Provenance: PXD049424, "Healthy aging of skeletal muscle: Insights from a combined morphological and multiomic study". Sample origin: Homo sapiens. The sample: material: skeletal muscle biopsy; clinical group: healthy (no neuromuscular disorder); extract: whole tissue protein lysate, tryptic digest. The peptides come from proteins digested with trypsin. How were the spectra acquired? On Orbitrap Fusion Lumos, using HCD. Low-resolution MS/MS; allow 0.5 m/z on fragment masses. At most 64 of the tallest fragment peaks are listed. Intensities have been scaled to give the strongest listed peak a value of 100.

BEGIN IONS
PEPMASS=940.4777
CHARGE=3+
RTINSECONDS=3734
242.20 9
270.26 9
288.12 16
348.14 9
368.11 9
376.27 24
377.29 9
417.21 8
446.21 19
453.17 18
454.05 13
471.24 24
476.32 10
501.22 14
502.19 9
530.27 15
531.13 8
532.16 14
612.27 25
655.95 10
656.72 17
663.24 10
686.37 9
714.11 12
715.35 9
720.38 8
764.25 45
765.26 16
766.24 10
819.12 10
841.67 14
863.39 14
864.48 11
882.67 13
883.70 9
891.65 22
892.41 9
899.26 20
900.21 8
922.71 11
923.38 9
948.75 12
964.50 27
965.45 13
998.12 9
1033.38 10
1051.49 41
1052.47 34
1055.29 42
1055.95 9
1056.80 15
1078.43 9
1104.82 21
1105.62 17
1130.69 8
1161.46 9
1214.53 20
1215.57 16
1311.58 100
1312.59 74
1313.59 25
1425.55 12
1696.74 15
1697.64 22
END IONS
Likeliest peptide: KGFC(+47.98)QVNVVDRPGPPVGPVSFDEVTK - doubtful, 30%
Observed mass: 2818.411 Da
Marked peaks: b14-H2O++ 764.25, y20++ 1055.29, b5 612.27, y21++ 1104.82, y17++ 899.26, y16++ 841.67, y18++ or b18++ 948.75, y4 476.32, y13++ 686.37, y10 1078.43, b19++ or y19++ 998.12, y6-H2O 720.38